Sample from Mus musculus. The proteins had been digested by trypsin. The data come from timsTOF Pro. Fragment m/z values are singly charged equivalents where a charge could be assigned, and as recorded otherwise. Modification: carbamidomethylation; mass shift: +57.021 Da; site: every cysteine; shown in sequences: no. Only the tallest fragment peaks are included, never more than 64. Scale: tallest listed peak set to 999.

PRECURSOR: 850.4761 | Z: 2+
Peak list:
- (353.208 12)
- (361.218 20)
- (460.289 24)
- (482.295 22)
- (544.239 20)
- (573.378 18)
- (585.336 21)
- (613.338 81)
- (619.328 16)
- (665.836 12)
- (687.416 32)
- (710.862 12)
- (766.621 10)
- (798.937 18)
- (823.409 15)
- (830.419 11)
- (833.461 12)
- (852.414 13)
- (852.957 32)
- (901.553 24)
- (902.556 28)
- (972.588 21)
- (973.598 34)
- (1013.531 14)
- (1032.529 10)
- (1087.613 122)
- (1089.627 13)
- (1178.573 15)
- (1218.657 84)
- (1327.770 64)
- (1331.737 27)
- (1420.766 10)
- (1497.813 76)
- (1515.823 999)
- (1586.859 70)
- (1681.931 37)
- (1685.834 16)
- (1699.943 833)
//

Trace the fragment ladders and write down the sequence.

Given a precursor m/z of 850.4761 and a charge of 2+, the neutral mass equals 1698.938 Da.

The y series goes from the C-terminus, and its starting value is water plus a proton (19.018):
y? 361.218: +342.200 = tentatively R + W, order unknown
y? 460.289: +99.071 = V
y? 573.378: +113.089 = L/I
y? 687.416: +114.038 = N
y? 901.553: +214.137 = tentatively L/I + T, order unknown
y? 972.588: +71.035 = A
y? 1087.613: +115.025 = D
y? 1218.657: +131.044 = M
y? 1331.737: +113.080 = L/I
y? 1515.823: +184.086 = tentatively P + S, order unknown
y? 1586.859: +71.036 = A
Last y ion to whole peptide (MH+): 113.09 = L/I

b-ion ladder, read starting at the N-terminus, from a single proton (1.007):
b? 482.295: +481.288 = a gap, not read here
b? 613.338: +131.043 = M
b? 1013.531: +400.193 = a gap, not read here

From these steps alone: LA[184.086]LMDA[214.137]NLV[342.200]. Any L could be I.

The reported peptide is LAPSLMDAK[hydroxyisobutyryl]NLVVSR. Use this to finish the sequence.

184.086 = PS (calculated 184.085)
214.137 = K[hydroxyisobutyryl] (calculated 214.132)
342.200 = VSR (calculated 342.202)
Calculated mass 1698.934 Da; observed 1698.938 Da.

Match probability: 90%
Fragment ions: 361.218 (y3), 460.289 (y4), 482.295 (b5), 573.378 (y5), 613.338 (b6), 687.416 (y6), 901.553 (y7), 972.588 (y8), 1013.531 (b9), 1087.613 (y9), 1218.657 (y10), 1331.737 (y11), 1497.813 (y13-H2O), 1515.823 (y13), 1586.859 (y14), 1699.943 (prec)